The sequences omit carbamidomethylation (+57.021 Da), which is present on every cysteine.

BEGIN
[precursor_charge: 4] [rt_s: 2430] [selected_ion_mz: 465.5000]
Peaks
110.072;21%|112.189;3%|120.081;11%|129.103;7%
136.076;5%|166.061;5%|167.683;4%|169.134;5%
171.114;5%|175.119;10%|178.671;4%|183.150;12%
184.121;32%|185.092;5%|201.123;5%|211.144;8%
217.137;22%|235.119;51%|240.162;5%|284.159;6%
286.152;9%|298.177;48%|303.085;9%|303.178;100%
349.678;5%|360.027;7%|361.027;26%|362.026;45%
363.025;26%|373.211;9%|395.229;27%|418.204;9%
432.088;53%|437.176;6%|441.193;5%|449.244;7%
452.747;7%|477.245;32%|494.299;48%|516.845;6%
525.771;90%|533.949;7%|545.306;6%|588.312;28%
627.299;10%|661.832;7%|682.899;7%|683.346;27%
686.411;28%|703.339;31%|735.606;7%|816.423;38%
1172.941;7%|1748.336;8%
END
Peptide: PISPVLSDPHLDAVDQR - 0.90
Molecular formula: C81H131N23O27 | Precursor mass error: +6.7 ppm | Backbone bonds with an ion: 12 of 16 | Species: Homo sapiens | Neutral mass: 1857.971 Da | Order not shown by the fragments: P1-I2, L6-D8, A13-V14
Fragment assignments:
m/z 110.072: imm H
m/z 171.114: internal-AV
m/z 175.119: y1
m/z 183.150: a2
m/z 185.092: internal-SP
m/z 201.123: internal-IS
m/z 211.144: b2
m/z 235.119: internal-PH
m/z 284.159: internal-SPV
m/z 286.152: y2-NH3
m/z 298.177: b3
m/z 303.178: y2
m/z 395.229: b4
m/z 418.204: y3
m/z 437.176: internal-SDPH
m/z 477.245: y8^2
m/z 494.299: b5
m/z 525.771: y9^2
m/z 588.312: y5
m/z 683.346: y12^2
m/z 703.339: y6
m/z 816.423: y7

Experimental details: The sample analysed here came from Homo sapiens. Precursor fragmentation: HCD.